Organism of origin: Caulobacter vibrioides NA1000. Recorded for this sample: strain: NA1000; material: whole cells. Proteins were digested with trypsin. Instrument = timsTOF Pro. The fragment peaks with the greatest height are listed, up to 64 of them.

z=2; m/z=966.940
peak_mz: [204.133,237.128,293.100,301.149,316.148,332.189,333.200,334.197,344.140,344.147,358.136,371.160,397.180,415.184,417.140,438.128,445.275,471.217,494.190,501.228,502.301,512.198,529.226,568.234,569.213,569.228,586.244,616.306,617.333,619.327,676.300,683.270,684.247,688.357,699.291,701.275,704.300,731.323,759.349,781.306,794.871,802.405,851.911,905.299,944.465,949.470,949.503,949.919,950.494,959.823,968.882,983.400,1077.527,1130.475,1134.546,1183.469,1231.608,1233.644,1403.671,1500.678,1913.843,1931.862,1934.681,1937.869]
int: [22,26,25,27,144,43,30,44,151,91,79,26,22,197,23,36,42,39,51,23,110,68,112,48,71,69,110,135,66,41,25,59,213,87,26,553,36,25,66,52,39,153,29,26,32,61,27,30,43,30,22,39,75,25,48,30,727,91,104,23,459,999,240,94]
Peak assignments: 204.133 (y2); 332.189 (y4); 445.275 (y5); 502.301 (y6); 617.333 (y7); 688.357 (y8); 802.405 (y9); 949.470 (y10); 1077.527 (y11); 1134.546 (y12); 1231.608 (y13); 616.306 (y13 2+); 1403.671 (y15); 759.349 (y16 2+); 794.871 (y17 2+); 344.147 (b3); 415.184 (b4); 529.226 (b5); 586.244 (b6); 701.275 (b7); 983.400 (b10); 1130.475 (b11); 1500.678 (y16-NH3); 397.180 (b4-H2O); 512.198 (b5-NH3); 568.234 (b6-H2O); 569.213 (b6-NH3); 683.270 (b7-H2O); 684.247 (b7-NH3); 781.306 (b8-NH3); 316.148 (a3); 501.228 (a5); 1931.862 (parent); 358.136 (int ANGD)
Peptide: DDLANGDPGQFNADGLGAGK with an M+1 precursor (0.90)
PTMs: none
Explained intensity: 72%
Bond coverage: 15 of 19
Residues whose order the peaks leave open: D1-L3, G17-A18, G19-K20